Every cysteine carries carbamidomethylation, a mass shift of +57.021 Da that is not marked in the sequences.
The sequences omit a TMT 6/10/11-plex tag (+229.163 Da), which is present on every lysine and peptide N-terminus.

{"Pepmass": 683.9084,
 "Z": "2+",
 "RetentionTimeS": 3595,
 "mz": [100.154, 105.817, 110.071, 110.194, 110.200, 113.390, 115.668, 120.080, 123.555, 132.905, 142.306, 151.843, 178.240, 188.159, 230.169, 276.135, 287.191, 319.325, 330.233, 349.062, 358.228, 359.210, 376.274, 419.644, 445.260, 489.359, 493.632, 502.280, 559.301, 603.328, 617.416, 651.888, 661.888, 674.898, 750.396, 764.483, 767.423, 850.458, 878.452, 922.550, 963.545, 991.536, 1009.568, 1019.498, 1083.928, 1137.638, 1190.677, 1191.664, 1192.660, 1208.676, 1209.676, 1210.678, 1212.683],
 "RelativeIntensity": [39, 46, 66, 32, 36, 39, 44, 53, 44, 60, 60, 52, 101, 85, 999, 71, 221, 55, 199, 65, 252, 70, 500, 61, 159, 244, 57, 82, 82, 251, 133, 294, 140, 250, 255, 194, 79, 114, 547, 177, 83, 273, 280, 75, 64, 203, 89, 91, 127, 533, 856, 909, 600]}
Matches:
- GASGTFQLK (very high)
Modifications: only the fixed ones; Formula: C56[13C]8H105N13[15N]2O17; Explained intensity: 48%; Backbone bonds with an ion: 8 of 8; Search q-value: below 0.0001; Observed mass: 1365.802 Da
Peak identities:
| m/z | ion |
|---|---|
| 120.08 | immonium F |
| 230.17 | whole tag |
| 287.19 | b1 |
| 330.23 | a2 |
| 358.23 | b2 |
| 376.27 | y1 |
| 445.26 | b3 |
| 489.36 | y2 |
| 502.28 | b4 |
| 603.33 | b5 |
| 617.42 | y3 |
| 674.90 | precursor-H2O^2+ |
| 750.40 | b6 |
| 764.48 | y4 |
| 850.46 | a7 |
| 878.45 | b7 |
| 922.55 | y6 |
| 963.55 | a8 |
| 991.54 | b8 |

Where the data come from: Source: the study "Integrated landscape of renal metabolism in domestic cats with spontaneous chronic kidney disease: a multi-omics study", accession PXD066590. The sample was prepared from Felis catus. Sample details: material: kidney cortex. The digest was prepared with trypsin. The data come from Orbitrap Fusion Lumos.